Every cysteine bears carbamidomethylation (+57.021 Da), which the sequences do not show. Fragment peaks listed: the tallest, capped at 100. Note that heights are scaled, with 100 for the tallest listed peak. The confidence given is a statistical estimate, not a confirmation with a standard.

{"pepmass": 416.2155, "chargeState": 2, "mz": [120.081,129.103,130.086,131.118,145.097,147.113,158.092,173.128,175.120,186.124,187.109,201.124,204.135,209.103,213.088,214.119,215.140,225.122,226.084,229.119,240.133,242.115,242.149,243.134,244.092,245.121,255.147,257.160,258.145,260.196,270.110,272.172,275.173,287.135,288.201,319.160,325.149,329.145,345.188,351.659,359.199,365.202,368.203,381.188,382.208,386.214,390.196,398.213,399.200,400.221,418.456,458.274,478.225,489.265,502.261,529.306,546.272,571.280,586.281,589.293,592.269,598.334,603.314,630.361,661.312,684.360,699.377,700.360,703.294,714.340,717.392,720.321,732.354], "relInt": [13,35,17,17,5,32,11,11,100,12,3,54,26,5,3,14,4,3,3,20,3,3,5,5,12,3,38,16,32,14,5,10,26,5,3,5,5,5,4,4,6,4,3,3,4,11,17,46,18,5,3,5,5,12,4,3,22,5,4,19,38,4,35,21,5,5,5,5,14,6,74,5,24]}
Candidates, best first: {"VENVDQK": 0.99}
Modified residues: none; Elemental formula: C34H58N10O14; Calculated mass: 830.4134 Da; Mass error: +3.7 ppm; Cleavages seen: 6 of 6
Ion assignments:
- 201.124: a2
- 129.103: y1-H2O
- 603.314: y5
- 258.145: y2-NH3
- 147.113: y1
- 275.173: y2
- 732.354: y6
- 229.119: b2
- 390.196: y3
- 130.086: y1-NH3
- 257.160: y2-H2O
- 489.265: y4
- 714.340: y6-H2O
- 325.149: b3-H2O
- 329.145: int(NVD)
- 586.281: y5-NH3

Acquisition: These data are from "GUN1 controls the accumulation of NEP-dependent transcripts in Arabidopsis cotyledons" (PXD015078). Source organism: Arabidopsis thaliana. Sample conditions: strain: Col-0; genotype: wild type; material: seedlings (cotyledons); treatment: none (no lincomycin); time: 6 days after sowing; extract: soluble protein fraction. The peptides come from proteins digested with trypsin. Source instrument: Q Exactive.